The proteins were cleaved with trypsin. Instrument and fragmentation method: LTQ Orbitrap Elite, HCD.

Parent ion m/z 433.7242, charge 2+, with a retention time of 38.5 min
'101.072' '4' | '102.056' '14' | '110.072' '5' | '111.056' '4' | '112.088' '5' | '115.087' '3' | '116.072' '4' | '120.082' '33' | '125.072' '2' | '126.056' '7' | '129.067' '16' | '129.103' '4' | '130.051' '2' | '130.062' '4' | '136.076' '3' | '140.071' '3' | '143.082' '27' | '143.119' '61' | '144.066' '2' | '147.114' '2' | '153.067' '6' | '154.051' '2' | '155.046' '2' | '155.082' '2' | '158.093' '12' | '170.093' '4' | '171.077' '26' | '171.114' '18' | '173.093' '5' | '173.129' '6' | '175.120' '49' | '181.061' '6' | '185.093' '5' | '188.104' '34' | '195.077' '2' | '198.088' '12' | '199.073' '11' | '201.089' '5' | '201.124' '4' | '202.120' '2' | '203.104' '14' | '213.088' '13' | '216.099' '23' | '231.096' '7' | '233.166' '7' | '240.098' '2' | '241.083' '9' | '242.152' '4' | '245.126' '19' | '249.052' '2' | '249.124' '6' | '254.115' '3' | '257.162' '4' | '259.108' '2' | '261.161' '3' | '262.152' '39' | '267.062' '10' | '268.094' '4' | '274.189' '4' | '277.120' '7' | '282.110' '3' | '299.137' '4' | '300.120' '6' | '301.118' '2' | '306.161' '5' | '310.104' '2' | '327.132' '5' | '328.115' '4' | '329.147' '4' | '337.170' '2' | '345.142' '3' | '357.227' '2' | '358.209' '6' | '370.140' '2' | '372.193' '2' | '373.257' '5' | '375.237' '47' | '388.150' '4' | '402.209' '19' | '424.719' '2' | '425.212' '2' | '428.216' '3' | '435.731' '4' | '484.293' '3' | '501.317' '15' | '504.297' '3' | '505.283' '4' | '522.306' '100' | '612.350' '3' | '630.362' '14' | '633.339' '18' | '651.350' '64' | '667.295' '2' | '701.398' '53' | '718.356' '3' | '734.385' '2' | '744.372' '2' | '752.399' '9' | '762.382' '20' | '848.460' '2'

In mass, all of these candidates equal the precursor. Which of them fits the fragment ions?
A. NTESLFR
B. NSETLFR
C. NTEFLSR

C, NTEFLSR.

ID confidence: 99%
Ions assigned:
102.056: immonium E
112.088: immonium R-NH3
120.082: immonium F
158.093: y1-NH3+
173.129: internal-LS-CO
175.120: y1+
188.104: a2+
198.088: b2-H2O+
199.073: b2-NH3+
201.124: internal-LS
216.099: b2+
233.166: internal-FL-CO
245.126: y2-NH3+
249.124: internal-EF-CO
259.108: internal-EF-H2O
261.161: internal-FL
262.152: y2+
277.120: internal-EF
327.132: b3-H2O+
328.115: b3-NH3+
345.142: b3+
357.227: y3-H2O+
358.209: y3-NH3+
375.237: y3+
424.719: prec-H2O++
425.212: prec-NH3++
504.297: y4-H2O+
505.283: y4-NH3+
522.306: y4+
633.339: y5-H2O+
651.350: y5+
734.385: y6-H2O+
752.399: y6+